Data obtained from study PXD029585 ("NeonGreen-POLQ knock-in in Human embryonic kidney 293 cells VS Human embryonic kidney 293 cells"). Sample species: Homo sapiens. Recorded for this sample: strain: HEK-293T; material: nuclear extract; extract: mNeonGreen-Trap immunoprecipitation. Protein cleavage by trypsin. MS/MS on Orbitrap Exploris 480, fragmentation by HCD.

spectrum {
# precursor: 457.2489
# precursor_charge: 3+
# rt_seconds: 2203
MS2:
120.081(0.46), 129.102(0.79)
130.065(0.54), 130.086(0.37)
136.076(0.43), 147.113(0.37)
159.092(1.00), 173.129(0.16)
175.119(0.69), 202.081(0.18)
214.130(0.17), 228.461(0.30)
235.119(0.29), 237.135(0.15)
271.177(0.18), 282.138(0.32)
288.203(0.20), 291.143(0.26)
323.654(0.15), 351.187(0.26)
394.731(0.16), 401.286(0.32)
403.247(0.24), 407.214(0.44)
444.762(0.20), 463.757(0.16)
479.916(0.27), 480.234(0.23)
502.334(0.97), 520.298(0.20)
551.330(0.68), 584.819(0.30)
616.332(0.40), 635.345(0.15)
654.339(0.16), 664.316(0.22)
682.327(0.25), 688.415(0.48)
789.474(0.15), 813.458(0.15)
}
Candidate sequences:
* GRHETTWTILR, confident
Mods: none
Molecular formula: C60H96N20O17
Calculated monoisotopic mass: 1368.7262 Da
Explained intensity: 41%
Taxon: Homo sapiens
Precursor neutral mass: 1368.725 Da
Fragment assignments: 159.092 [imm W] | 175.119 [y1] | 214.130 [b2] | 271.177 [y2-NH3] | 282.138 [b5-H2O++] | 288.203 [y2] | 291.143 [b5++] | 351.187 [b3] | 401.286 [y3] | 480.234 [b4] | 502.334 [y4] | 664.316 [b6-H2O] | 682.327 [b6] | 688.415 [y5]